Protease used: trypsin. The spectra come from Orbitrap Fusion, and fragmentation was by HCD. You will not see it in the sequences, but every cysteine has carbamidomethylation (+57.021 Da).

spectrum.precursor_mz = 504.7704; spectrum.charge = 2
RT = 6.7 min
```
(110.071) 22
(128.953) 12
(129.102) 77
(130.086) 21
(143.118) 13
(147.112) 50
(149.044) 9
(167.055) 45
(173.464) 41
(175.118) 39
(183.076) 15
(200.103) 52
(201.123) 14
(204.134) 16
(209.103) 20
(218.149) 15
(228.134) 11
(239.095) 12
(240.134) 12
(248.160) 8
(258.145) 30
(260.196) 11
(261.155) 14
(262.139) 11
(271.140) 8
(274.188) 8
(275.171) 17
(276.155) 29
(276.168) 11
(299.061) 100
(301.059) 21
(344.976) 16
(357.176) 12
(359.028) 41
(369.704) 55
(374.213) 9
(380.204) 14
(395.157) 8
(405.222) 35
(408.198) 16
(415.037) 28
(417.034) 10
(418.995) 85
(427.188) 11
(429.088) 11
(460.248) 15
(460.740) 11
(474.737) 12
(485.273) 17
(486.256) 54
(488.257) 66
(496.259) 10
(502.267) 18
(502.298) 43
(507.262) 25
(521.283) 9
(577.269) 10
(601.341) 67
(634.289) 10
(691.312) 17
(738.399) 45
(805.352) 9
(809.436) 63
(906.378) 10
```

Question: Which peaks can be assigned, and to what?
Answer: 175.118 [y1+ +R], 374.213 [y4+ +AGA], 488.257 [y5+ +N], 601.341 [y6+ +I], 738.399 [y7+ +H], 369.704 [y7++], 809.436 [y8+ +A], 405.222 [y8++], 200.103 [b2+ +AQ], 271.140 [b3+ +A], 408.198 [b4+ +H], 521.283 [b5+ +I], 460.740 [y9-NH3++], 183.076 [b2-NH3+], 380.204 [a4+], 496.259 [parent-NH3++], 110.071 [imm H]

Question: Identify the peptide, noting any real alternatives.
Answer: AQAHINAGAR, 0.99